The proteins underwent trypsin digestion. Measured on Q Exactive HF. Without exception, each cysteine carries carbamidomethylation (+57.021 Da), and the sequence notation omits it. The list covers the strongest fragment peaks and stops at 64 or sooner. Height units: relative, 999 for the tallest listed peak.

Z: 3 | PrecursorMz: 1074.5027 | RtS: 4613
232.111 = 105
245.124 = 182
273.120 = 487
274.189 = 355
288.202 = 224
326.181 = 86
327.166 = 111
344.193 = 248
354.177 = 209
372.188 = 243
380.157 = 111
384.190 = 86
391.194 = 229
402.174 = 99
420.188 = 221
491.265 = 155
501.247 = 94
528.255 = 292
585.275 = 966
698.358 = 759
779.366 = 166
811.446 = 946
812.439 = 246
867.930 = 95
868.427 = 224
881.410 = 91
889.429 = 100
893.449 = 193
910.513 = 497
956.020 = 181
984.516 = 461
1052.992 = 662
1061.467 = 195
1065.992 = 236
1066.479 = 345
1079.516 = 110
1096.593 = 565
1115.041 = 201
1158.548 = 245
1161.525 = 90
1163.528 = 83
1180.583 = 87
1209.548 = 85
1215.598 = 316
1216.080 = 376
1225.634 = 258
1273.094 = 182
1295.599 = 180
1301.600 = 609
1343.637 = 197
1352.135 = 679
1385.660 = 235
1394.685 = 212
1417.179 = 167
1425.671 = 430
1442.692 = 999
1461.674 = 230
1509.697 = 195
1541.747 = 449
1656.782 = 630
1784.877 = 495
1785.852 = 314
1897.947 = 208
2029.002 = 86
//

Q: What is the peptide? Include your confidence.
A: VGSGAFTGDNSAEMIKDVGCEWVILGHSER
Conf.: 0.99

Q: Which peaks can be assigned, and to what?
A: 273.12 -> internal-NSA, 344.19 -> a5, 354.18 -> b5-H2O, 372.19 -> b5, 391.19 -> y3, 501.25 -> b6-H2O, 528.26 -> y4, 585.28 -> y5, 698.36 -> y6, 811.45 -> y7, 881.41 -> b18-H2O^2, 910.51 -> y8, 1079.52 -> y18^2, 1096.59 -> y9, 1115.04 -> y19^2, 1158.55 -> y20^2, 1215.60 -> y21^2, 1225.63 -> y10, 1273.09 -> y22^2, 1301.60 -> y23^2, 1343.64 -> y24-NH3^2, 1352.14 -> y24^2, 1385.66 -> y11, 1425.67 -> y25^2, 1442.69 -> y12, 1541.75 -> y13, 1656.78 -> y14, 1784.88 -> y15, 1897.95 -> y16, 2029.00 -> y17

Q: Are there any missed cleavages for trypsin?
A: Total missed: 1 (after K16).